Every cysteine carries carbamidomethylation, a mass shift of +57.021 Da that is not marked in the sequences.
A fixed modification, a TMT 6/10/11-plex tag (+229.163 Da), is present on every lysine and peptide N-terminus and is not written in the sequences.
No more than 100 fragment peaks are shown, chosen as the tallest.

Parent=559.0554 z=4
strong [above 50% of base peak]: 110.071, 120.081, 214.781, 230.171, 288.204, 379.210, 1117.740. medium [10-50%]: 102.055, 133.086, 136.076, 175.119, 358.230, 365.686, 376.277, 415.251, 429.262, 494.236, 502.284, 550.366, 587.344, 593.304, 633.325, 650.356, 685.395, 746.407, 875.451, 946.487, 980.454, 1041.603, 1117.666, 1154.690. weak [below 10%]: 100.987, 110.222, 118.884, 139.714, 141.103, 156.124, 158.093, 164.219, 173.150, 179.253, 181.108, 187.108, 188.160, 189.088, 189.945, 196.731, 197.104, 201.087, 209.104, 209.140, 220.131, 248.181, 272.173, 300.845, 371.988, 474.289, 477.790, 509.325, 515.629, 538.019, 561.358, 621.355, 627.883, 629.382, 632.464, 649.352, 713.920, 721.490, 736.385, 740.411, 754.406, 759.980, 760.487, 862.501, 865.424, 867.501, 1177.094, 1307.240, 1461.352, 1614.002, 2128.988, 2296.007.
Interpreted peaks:
- y1 +R, 175.119
- y2 +L, 288.204
- y6^2+, 477.790
- y7 +S, 1041.603
- y8 +I, 1154.690
- b1 +Q, 358.230
- b2 +G, 415.251
- b3 +S, 502.284
- b4 +F, 649.352
- b5 +S, 736.385
- b6 +E, 865.424
- b7 +D, 980.454
- y1-17, 158.093
- y11-18^2+, 740.411
- a3, 474.289
- a4, 621.355
- imm. E, 102.055
- imm. H, 110.071
- imm. F, 120.081
- cleaved tag, 230.171
First choice: QGSFSEDVISHKGDLR
Estimated confidence: very high, 99%
Molecular formula: C91[13C]8H159N25[15N]2O31; Precursor error: +0.9 ppm; Bond coverage: 12 of 15; From protein: Microtubule-actin cross-linking factor 1, isoforms 1/2/3/4/5 (MACF1, Q9UPN3); Species: Homo sapiens; Order not fixed by the main ion series: H11-D14

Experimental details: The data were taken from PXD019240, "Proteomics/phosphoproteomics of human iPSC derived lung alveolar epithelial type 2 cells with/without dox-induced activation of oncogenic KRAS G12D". Sample species: Homo sapiens. Recorded for this sample: strain: iPSC line with NKX2-1 GFP and SFTPC tdTomato reporters; material: iPSC-derived alveolar epithelial type 2 cells; genotype: doxycycline-inducible KRAS G12D in AAVS1; extract: whole proteome; tmt mix: doxycycline vs vehicle. Protease for the digest: trypsin. Spectra were acquired on Q Exactive HF-X. The peak lists were processed by MaxQuant, which moves fragments of known charge to their 1+ m/z.